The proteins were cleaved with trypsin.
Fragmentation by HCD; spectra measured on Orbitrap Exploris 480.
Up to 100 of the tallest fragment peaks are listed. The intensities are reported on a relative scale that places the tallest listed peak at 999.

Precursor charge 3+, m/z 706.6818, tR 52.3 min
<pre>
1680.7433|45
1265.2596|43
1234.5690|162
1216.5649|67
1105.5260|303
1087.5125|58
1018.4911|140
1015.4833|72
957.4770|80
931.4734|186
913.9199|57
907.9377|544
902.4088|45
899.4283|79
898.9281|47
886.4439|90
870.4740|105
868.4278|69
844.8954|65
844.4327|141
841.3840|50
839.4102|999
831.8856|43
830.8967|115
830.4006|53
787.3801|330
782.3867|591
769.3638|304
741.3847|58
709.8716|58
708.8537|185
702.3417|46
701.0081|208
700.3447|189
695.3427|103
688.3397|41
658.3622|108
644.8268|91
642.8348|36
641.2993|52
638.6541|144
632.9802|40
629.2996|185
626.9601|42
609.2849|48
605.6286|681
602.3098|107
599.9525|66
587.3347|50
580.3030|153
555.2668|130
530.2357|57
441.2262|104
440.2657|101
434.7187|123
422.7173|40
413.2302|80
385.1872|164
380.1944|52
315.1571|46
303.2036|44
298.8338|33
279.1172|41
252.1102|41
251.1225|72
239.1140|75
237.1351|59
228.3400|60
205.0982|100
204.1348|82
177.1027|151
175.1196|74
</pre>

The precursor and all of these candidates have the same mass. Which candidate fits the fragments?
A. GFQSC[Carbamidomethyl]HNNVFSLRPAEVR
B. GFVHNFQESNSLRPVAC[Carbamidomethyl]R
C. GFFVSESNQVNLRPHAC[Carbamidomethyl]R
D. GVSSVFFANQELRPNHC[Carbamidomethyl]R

It is B, GFVHNFQESNSLRPVAC[Carbamidomethyl]R. Ion matches (b and y): 4 for A, 14 for B, 3 for C and 3 for D.

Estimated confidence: confident
Annotated peaks:
175.12 y1 +R
602.31 y5
580.30 y10^2+
644.83 y11^2+ +E
708.85 y12^2+ +Q
782.39 y13^2+ +F
839.41 y14^2+ +N
907.94 y15^2+ +H
605.63 y15^3+
957.48 y16^2+ +V
638.65 y16^3+
205.10 b2 +GF
441.23 b4 +VH
555.27 b5 +N
702.34 b6 +F
830.40 b7 +Q
741.38 y6-NH3
700.34 y12-NH3^2+
830.90 y14-NH3^2+
898.93 y15-H2O^2+
899.43 y15-NH3^2+
177.10 a2
413.23 a4
701.01 prec-NH3^3+
237.14 int. VH
252.11 int. HN